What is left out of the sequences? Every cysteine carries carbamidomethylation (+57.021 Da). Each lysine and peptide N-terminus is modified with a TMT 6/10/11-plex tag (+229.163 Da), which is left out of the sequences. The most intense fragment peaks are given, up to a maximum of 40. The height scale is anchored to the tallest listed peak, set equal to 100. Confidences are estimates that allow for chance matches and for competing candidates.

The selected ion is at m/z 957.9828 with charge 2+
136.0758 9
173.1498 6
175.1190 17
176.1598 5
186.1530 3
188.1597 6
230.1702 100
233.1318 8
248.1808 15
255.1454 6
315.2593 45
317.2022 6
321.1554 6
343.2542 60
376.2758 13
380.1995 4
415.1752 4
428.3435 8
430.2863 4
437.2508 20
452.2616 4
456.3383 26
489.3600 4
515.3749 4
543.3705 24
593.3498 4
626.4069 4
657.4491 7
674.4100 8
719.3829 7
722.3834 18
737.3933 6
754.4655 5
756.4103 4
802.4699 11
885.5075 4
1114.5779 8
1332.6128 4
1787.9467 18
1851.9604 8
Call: IISMQM[Oxidation]GGDLGEVYR picked at isotope +1
Posterior probability: 90%
Chemical formula: C79[13C]4H137N20[15N]O26S2; Theoretical neutral mass: 1912.9590 Da; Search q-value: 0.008; Stretches of unproven order: M6-E12, V13-Y14
Peak assignments: 175.12 y1, 437.25 y3, 343.25 b1, 456.34 b2, 543.37 b3, 674.41 b4, 802.47 b5, 321.16 y2-NH3, 885.51 b6-CH4SO, 1114.58 b9-CH4SO, 315.26 a1, 428.34 a2, 515.37 a3, 136.08 imm(Y), 230.17 cleaved tag

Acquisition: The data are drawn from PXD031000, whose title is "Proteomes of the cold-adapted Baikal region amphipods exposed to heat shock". Digest: trypsin. Acquisition was done on Q Exactive. Note that fragments of known charge are reported as if singly charged.